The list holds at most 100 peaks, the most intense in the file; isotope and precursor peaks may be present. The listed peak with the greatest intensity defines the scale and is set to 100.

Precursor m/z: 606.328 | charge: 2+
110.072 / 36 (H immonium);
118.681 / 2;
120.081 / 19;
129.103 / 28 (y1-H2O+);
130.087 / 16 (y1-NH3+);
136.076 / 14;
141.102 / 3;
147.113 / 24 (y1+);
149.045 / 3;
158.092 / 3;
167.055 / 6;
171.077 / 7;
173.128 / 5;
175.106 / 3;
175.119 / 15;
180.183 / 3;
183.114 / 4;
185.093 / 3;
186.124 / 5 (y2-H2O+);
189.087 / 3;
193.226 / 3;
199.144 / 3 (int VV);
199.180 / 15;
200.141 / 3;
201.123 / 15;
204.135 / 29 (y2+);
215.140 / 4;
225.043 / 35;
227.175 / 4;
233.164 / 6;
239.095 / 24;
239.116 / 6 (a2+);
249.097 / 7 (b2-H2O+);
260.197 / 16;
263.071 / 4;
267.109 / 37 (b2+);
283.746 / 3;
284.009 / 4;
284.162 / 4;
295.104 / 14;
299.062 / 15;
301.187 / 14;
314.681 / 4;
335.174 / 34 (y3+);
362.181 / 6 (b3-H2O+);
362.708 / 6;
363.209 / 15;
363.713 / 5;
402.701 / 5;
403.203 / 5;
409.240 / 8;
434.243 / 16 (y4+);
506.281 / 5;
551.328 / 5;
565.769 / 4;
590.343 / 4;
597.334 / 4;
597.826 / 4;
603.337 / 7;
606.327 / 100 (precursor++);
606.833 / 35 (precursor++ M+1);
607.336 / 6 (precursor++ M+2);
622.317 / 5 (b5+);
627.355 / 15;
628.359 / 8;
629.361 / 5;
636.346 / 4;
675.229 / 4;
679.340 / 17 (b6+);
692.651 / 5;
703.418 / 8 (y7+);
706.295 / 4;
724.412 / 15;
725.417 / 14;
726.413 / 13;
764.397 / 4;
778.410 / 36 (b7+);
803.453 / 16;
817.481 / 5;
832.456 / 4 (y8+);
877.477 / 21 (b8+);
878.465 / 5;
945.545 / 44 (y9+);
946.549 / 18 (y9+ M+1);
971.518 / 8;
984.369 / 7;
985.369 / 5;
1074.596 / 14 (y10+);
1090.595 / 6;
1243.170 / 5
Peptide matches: {"HELELGVVMGK": "firm"}
Chemical formula: C53H90N14O16S
Monoisotopic mass: 1210.6380 Da
Source protein: Oxaloacetate tautomerase FAHD1, mitochondrial (FAHD1, Q6P587)
Residues: 67-77
Taxon: Homo sapiens
Residues whose order the peaks leave open: none

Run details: The sample is from Homo sapiens. Fragmentation technique: HCD.